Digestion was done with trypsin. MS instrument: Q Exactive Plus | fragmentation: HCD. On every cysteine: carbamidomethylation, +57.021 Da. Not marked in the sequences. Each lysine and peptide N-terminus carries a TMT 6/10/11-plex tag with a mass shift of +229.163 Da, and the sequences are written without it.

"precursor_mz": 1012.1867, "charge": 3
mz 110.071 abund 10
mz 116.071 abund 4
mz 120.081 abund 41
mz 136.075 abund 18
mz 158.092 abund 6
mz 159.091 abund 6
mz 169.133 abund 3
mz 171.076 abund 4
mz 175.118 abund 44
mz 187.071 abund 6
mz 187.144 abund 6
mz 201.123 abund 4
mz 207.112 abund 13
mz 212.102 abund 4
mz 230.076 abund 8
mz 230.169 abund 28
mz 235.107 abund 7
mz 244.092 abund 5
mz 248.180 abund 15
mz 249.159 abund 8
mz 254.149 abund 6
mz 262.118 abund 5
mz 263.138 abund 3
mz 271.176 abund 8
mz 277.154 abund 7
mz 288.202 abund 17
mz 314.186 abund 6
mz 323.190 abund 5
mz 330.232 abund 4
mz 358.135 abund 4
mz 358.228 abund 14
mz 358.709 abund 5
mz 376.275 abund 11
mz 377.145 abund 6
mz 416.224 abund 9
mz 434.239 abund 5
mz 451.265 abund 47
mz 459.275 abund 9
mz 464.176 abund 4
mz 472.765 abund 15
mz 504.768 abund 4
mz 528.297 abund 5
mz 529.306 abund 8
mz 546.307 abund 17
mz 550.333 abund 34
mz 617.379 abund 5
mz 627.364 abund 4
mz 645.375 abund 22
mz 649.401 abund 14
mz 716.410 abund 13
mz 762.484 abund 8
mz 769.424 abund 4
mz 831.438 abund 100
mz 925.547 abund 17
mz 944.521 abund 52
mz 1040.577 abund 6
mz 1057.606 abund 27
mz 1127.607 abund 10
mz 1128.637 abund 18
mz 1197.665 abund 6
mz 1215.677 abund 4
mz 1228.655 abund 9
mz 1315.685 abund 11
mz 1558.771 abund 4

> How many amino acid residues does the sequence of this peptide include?
25 residues long.

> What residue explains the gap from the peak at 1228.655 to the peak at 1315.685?
The match is serine (S): gap 87.030, residue mass 87.032.

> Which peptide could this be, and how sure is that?
QTSVADLLASFNDQSTSDYLVVYLR
Match confidence: 0.99
Lower-ranked matches: none found

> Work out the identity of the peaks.
y1	175.12
y2	288.20
y3	451.27
y4	550.33
y5	649.40
y6	762.48
y7	925.55
y8	1040.58
y9	1127.61
y10	1228.66
y11	1315.69
y13	1558.77
b1	358.23
b2	459.28
b3	546.31
b4	645.38
b5	716.41
b6	831.44
b7	944.52
b8	1057.61
b9	1128.64
b10	1215.68
y1-NH3	158.09
y2-NH3	271.18
y3-NH3	434.24
b3-H2O	528.30
b4-H2O	627.36
b10-H2O	1197.67
a1	330.23
a4	617.38
int(AD)	187.07
int(SF-CO)	207.11
int(ND)	230.08
int(SF)	235.11
int(DQ)	244.09
int(YL-CO)	249.16
int(FN)	262.12
int(VY)	263.14
int(YL)	277.15
int(NDQ)	358.14
int(FND)	377.15
int(SFND)	464.18
Imm-F	120.08
Imm-Y	136.08
tag ion	230.17

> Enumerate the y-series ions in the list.
y1, y2, y3, y4, y5, y6, y7, y8, y9, y10, y11 and y13.

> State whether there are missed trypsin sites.
Missed cleavages: none.

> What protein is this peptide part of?
Ubiquitin thioesterase OTUB1 (Otub1, Q7TQI3), residues 152 to 176.

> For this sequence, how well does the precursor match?
The calculated value is m/z 1012.1905, and the resulting error is -3.8 ppm.